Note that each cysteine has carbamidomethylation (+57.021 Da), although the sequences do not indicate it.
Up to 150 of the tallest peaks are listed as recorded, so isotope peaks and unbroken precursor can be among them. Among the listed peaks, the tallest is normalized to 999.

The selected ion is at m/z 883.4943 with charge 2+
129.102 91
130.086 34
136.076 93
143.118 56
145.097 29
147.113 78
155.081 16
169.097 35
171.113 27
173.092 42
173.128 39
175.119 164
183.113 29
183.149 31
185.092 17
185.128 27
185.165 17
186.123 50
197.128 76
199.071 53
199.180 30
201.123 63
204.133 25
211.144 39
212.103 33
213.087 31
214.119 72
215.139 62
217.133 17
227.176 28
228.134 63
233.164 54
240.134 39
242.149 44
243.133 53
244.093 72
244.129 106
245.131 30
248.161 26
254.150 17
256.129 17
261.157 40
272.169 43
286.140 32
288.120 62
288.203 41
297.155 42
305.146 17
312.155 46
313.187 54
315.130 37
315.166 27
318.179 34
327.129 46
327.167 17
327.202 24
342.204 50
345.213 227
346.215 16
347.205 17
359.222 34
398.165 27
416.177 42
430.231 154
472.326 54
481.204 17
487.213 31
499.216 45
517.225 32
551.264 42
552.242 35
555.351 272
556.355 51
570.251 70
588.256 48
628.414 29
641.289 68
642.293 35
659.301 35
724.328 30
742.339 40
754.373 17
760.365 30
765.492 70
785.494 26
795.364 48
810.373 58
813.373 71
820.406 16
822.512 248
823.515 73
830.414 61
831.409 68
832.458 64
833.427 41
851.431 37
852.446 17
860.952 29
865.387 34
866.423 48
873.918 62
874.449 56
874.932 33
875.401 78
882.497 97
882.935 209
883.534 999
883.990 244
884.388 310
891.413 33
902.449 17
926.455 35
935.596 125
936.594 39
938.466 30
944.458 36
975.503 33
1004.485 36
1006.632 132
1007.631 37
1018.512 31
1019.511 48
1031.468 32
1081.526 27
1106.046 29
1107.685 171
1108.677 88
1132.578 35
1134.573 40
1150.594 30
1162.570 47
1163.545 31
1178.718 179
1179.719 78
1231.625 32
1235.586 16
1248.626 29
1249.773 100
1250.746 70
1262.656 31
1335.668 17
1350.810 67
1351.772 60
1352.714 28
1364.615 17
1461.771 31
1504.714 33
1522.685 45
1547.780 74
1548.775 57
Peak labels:
| m/z | ion |
|---|---|
| 147.113 | y1 +K |
| 248.161 | y2 +T |
| 345.213 | y3 +P |
| 555.351 | y5 +PL |
| 765.492 | y7 +PI |
| 822.512 | y8 +G |
| 935.596 | y9 +I |
| 1006.632 | y10 +A |
| 1107.685 | y11 +T |
| 1178.718 | y12 +A |
| 1350.810 | y14 +TA |
| 173.092 | b2 +TA |
| 288.120 | b3 +D |
| 416.177 | b4 +Q |
| 517.225 | b5 +T |
| 588.256 | b6 +A |
| 659.301 | b7 +A |
| 944.458 | b10 +TAI |
| 129.102 | y1-H2O |
| 130.086 | y1-NH3 |
| 327.202 | y3-H2O |
| 155.081 | b2-H2O |
| 398.165 | b4-H2O |
| 499.216 | b5-H2O |
| 570.251 | b6-H2O |
| 641.289 | b7-H2O |
| 742.339 | b8-H2O |
| 813.373 | b9-H2O |
| 926.455 | b10-H2O |
| 1081.526 | b12-NH3 |
| 145.097 | a2 |
| 242.149 | AIG internal |
| 244.129 | TAA internal |
| 315.130 | ADQ internal |
| 315.166 | AATA internal |
| 245.131 | TAA internal M+1 |
| 346.215 | y3 M+1 |
| 556.355 | y5 M+1 |
| 642.293 | b7-H2O M+1 |
| 823.515 | y8 M+1 |
| 936.594 | y9 M+1 |
| 1007.631 | y10 M+1 |
| 1179.719 | y12 M+1 |
Likeliest peptide: TADQTAATAIGPIPLPTK
Chance of being right: 90%
Theoretical neutral mass: 1764.9622 Da
Error: +6.7 ppm
Explained intensity: 33%
Backbone bonds with an ion: 14 of 17
Neutral mass: 1764.974 Da
Cleavage: one end was not made by the enzyme

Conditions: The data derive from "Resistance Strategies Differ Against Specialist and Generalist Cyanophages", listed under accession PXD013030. Experimental condition: organism: Synechococcus; treatment: cyanophage infection. The protease used was trypsin. For these measurements the instrument was Q Exactive and fragmentation was done by HCD.